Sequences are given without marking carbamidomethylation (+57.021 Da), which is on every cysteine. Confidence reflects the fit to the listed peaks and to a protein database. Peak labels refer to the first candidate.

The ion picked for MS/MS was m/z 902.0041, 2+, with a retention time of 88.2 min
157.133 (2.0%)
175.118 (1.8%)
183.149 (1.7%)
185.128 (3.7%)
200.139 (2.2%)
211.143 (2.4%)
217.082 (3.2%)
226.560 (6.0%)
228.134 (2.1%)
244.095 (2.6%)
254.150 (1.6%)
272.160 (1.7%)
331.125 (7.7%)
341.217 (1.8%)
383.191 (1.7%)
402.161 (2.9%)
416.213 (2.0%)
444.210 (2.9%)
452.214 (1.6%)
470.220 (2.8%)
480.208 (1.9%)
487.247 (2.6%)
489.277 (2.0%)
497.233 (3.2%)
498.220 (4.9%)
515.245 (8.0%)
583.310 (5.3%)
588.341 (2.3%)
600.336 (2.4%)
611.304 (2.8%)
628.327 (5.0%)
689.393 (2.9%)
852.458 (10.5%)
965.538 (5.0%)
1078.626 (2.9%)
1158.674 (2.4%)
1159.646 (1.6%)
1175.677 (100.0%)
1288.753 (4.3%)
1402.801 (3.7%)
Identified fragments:
m/z 175.12: y1 +R
m/z 489.28: y4 +NSL
m/z 588.34: y5 +V
m/z 689.39: y6 +T
m/z 852.46: y7 +Y
m/z 965.54: y8 +I
m/z 1078.63: y9 +L
m/z 1175.68: y10 +P
m/z 1288.75: y11 +I
m/z 1402.80: y12 +N
m/z 185.13: b2 +LA
m/z 272.16: b3 +S
m/z 515.25: b5 +EN
m/z 628.33: b6 +I
m/z 254.15: b3-18
m/z 383.19: b4-18
m/z 497.23: b5-18
m/z 498.22: b5-17
m/z 611.30: b6-17
m/z 157.13: a2
m/z 487.25: a5
m/z 600.34: a6
m/z 183.15: int IP-28
m/z 200.14: int NI-28
m/z 211.14: int IP
m/z 217.08: int SE
m/z 228.13: int NI
m/z 244.10: int EN
m/z 331.13: int SEN
m/z 402.16: int ASEN
m/z 444.21: int SENI
Peptide call: LASENIPLIYTVNSLR, unlikely or IASENLPLIYTVNSLR, unlikely or LASENLPLIYTVNSLR, unlikely
Mass alone cannot separate the I and L versions.

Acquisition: Sample source (organism): Fervidobacterium pennivorans DSM 9078. Sample details: strain: DSM 9078; genome: CP003260. Cleavage enzyme: trypsin. Mass spectrometer: Orbitrap Exploris 480.